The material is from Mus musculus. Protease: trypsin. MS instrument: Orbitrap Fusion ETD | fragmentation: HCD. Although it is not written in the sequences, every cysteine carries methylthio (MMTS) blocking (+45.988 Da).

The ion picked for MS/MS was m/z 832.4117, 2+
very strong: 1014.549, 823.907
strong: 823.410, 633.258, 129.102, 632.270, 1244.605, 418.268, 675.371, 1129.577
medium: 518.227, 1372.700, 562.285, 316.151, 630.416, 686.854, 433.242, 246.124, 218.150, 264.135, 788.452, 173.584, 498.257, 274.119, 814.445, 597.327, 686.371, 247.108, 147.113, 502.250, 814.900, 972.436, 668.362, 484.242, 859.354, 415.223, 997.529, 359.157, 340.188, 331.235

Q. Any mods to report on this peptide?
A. The answer is no.

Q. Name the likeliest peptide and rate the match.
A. QYKDDPEILENTAK (99%)

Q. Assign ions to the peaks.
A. {"y1-H2O": 129.102, "y1": 147.113, "y2": 218.150, "a2": 264.135, "b2-H2O": 274.119, "internal-PEI": 340.188, "internal-KDD": 359.157, "y4": 433.242, "b4-NH3": 518.227, "y5": 562.285, "b5-H2O": 632.270, "b5-NH3": 633.258, "y6": 675.371, "y12 2+": 686.854, "y7": 788.452, "prec-H2O 2+": 823.410, "prec-NH3 2+": 823.907, "b7-NH3": 859.354, "b8-NH3": 972.436, "y9-NH3": 997.529, "y9": 1014.549, "y10": 1129.577, "y11": 1244.605, "y12": 1372.700}

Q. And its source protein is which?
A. ABPA3 (Scgb1b3, J3QJY4), residues 50 to 63.

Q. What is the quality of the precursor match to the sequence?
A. Computed m/z 832.4123, giving -0.7 ppm error.

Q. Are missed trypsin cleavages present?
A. Yes; the enzyme missed 1, after K3.